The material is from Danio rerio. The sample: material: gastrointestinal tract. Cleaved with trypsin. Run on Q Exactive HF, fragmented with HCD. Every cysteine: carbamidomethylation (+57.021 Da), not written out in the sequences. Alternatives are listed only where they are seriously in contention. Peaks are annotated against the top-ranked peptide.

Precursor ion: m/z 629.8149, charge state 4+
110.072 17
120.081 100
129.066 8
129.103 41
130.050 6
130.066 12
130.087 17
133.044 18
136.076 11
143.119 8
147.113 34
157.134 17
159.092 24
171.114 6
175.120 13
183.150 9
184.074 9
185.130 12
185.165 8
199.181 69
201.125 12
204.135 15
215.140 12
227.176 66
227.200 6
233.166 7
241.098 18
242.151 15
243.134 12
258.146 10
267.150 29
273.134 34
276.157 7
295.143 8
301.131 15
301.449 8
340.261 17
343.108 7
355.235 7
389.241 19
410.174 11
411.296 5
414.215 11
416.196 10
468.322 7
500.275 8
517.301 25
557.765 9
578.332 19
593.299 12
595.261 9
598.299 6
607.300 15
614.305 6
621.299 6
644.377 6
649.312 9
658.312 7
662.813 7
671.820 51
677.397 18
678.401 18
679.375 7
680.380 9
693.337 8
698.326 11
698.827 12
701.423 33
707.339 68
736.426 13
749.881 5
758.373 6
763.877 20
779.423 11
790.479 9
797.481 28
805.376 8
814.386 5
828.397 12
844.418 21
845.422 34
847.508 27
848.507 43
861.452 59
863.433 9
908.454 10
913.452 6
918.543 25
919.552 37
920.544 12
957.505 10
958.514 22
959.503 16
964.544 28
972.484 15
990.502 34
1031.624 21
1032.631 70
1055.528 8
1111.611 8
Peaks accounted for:
m/z 147.113: y1
m/z 276.157: y2
m/z 389.241: y3
m/z 517.301: y4
m/z 701.423: y6
m/z 861.452: y7
m/z 990.502: y8
m/z 242.151: b4++
m/z 913.452: b7
m/z 557.765: b10++
m/z 607.300: b11++
m/z 671.820: b12++
m/z 707.339: b13++
m/z 763.877: b14++
m/z 828.397: b15++
m/z 129.103: y1-H2O
m/z 130.087: y1-NH3
m/z 258.146: y2-H2O
m/z 500.275: y4-NH3
m/z 972.484: y8-H2O
m/z 598.299: b11-H2O++
m/z 662.813: b12-H2O++
m/z 698.827: b13-NH3++
m/z 355.235: LQL internal
m/z 133.044: imm C(cam)
m/z 159.092: imm W
Rank 1: KPEKDEWGSGVEALECALQLEK
ID confidence: very strong
Lower-ranked matches: none in contention
Chemical formula: C109H174N28O38S | Calculated monoisotopic mass: 2515.2265 Da | Matched intensity: 32% | Bond coverage: 13 of 21 | Organism: Danio rerio | Stretches of unproven order: K1-K4, D5-W7, G8-G10, A17-L18
Apparently also in the isolation window: LILAGIVGFAVGK, charge 2, m/z 629.40; its peaks: y2 204.135, b2 227.176, b3 340.261, b4 411.296, b5 468.322, y6 578.332, y7 677.397, y9 847.508, y10 918.543, y11 1031.624